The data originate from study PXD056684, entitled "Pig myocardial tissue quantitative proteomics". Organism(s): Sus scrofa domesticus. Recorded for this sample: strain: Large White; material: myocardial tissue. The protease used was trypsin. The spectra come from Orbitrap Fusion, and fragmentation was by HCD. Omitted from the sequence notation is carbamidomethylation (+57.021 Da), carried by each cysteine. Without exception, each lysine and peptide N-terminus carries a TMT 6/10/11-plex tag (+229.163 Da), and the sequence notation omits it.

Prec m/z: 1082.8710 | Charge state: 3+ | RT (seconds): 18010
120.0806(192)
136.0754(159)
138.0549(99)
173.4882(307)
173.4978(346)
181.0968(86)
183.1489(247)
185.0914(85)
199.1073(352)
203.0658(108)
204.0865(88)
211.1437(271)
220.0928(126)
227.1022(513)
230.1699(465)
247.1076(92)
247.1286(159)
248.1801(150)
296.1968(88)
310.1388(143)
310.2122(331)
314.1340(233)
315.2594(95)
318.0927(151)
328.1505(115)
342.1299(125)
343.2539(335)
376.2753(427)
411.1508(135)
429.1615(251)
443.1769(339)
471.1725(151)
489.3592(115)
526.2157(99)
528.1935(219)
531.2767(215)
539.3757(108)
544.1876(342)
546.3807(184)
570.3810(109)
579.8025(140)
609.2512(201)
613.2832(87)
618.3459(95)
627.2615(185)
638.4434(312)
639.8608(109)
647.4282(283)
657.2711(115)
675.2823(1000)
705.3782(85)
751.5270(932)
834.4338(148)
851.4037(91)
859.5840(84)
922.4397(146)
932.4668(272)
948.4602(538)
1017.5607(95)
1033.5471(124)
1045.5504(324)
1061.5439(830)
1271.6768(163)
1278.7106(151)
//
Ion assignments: 247.1286 (y2 +DL) | 675.2823 (y6) | 618.3459 (b3 +GW[Dioxidation]I) | 705.3782 (b4 +S) | 948.4602 (b6 +EN) | 1061.5439 (b7 +I) | 1271.6768 (b9 +PI) | 657.2711 (y6-H2O) | 1033.5471 (a7) | 310.1388 (int. TEP-H2O) | 310.2122 (int. PIV) | 314.1340 (int. PES) | 318.0927 (int. SDD) | 328.1505 (int. TEP) | 429.1615 (int. PESD) | 443.1769 (int. PTED) | 544.1876 (int. PESDD) | 230.1699 (cleaved tag)
First choice: GW[Dioxidation]ISENIPIVITTEPTEDTTIPESDDL
Certainty: possible, 40%